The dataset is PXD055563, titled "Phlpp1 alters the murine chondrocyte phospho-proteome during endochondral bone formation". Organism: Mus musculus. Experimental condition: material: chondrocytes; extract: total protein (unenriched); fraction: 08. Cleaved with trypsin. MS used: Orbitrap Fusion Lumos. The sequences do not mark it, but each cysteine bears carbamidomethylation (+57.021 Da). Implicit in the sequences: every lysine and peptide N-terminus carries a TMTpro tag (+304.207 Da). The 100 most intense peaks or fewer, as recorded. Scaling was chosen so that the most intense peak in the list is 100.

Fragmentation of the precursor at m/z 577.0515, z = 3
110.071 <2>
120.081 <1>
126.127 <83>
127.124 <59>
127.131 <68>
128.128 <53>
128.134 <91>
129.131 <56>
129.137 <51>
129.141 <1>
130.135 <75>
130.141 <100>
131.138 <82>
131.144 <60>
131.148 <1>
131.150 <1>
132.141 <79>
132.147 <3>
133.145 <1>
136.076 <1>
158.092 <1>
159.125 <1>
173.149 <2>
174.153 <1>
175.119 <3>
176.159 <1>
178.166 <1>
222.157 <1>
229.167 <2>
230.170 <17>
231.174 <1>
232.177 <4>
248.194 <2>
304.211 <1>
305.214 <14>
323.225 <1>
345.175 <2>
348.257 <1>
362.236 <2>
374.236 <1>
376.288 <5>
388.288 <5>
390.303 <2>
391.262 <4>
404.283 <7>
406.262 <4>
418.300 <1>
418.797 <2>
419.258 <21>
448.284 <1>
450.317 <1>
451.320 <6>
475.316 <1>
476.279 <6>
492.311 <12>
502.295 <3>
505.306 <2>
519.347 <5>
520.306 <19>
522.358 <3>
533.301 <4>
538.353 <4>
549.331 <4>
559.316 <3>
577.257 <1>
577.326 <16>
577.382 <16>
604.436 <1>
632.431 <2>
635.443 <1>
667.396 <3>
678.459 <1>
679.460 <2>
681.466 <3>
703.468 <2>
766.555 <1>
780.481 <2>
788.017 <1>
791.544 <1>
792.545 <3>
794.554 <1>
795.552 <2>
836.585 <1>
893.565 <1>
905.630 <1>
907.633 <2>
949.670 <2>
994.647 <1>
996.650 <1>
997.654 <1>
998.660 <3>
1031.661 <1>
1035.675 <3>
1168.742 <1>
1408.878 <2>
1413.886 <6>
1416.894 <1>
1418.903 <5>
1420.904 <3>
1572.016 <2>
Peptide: VKLIESK [90%]
Elemental formula: C61[13C]21H144N12[15N]6O20; Error: -0.2 ppm; Share of listed intensity explained: 79%; Stretches of unproven order: none
Interpreted peaks:
126.127,tag reporter
127.124,tag reporter
127.131,tag reporter
128.128,tag reporter
128.134,tag reporter
129.131,tag reporter
129.137,tag reporter
129.141,tag reporter
130.135,tag reporter
130.141,tag reporter
131.138,tag reporter
131.144,tag reporter
131.148,tag reporter
131.150,tag reporter
132.141,tag reporter
132.147,tag reporter
133.145,tag reporter
305.214,tag ion
376.288,a1
404.283,b1
418.797,b2++
451.320,y1
538.353,y2
667.396,y3
780.481,y4
836.585,b2
893.565,y5
949.670,b3